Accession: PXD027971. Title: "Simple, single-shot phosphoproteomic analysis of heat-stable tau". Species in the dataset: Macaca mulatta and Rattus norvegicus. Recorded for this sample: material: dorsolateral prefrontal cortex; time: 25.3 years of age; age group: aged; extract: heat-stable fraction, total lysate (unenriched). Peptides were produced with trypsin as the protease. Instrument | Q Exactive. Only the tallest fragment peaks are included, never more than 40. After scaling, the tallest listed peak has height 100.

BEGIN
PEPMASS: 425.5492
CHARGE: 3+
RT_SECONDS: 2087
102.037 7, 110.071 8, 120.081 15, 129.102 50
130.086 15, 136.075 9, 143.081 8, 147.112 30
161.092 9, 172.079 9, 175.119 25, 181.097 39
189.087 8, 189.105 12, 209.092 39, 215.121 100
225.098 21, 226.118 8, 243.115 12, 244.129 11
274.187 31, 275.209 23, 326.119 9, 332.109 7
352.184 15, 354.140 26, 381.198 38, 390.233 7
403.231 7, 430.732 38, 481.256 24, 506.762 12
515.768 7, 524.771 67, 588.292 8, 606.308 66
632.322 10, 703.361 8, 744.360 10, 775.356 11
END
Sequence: EPSTVSRDEVR
ID confidence: 99%
Modifications: none | Elemental formula: C51H87N17O21 | Theoretical neutral mass: 1273.6262 Da | Mass error: -0.4 ppm | Measured neutral mass: 1273.626 Da
Peak labels:
175.119 y1
209.092 b2-H2O
274.187 y2
381.198 y6 2+
403.231 y3
430.732 y7 2+
481.256 y8 2+
515.768 y9-H2O 2+
524.771 y9 2+
744.360 y6-NH3